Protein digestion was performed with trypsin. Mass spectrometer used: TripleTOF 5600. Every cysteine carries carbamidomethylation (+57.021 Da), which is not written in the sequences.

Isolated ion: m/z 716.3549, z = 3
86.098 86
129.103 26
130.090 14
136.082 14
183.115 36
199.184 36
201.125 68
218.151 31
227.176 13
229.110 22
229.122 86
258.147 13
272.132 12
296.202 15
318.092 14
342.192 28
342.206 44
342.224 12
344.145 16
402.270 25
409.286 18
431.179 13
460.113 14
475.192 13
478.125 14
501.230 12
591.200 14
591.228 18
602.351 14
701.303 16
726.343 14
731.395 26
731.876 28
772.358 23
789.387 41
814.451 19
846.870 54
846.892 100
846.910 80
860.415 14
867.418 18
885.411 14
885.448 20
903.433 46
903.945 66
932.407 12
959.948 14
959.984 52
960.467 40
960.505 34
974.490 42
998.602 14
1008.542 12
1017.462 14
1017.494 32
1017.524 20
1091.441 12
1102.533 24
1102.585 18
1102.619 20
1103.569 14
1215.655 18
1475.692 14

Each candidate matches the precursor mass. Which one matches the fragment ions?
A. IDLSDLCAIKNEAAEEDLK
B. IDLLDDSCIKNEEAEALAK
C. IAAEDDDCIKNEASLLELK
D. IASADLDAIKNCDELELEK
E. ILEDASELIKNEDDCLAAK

B

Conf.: 0.99
What each peak is: 218.151: y2; 402.270: y4; 602.351: y6; 731.395: y7; 974.490: y9; 1102.585: y10; 1215.655: y11; 731.876: y13++; 789.387: y14++; 846.892: y15++; 903.433: y16++; 959.984: y17++; 1017.494: y18++; 229.122: b2; 342.206: b3; 772.358: b7; 932.407: b8; 129.103: y1-H2O; 201.125: a2; 227.176: int LL; 318.092: int DDS; 344.145: int LDD; 431.179: int LDDS; 478.125: int DDSC; 501.230: int KNEE; 86.098: imm L/I